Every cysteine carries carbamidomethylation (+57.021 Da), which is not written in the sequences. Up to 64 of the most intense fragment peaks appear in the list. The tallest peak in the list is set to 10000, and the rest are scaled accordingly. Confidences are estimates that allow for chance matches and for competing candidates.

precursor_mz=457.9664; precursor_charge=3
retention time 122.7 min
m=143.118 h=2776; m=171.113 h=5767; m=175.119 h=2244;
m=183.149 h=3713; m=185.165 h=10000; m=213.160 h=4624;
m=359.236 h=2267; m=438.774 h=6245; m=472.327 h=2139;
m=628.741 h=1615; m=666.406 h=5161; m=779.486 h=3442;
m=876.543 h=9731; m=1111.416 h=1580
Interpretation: LVAVLPLGHLLAR [confident, 99%]
Modifications: none
Mass error: +0.9 ppm
Explained intensity: 89%
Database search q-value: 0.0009
Source protein: Transcriptional regulator, LysR family (Rmet_4202, Q1LFK7)
Location: 169-181
Organism: Cupriavidus metallidurans
Fragment matches: 143.118 internal-VA-CO, 171.113 internal-VA, 175.119 y1, 185.165 a2, 213.160 b2, 359.236 y3, 438.774 y8^2, 472.327 y4, 666.406 y6, 779.486 y7, 876.543 y8

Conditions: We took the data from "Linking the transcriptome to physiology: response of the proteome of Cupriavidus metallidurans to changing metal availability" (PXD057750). Organism: Cupriavidus metallidurans CH34. Digestion enzyme: trypsin. Instrument = Orbitrap Exploris 480; fragmentation = HCD.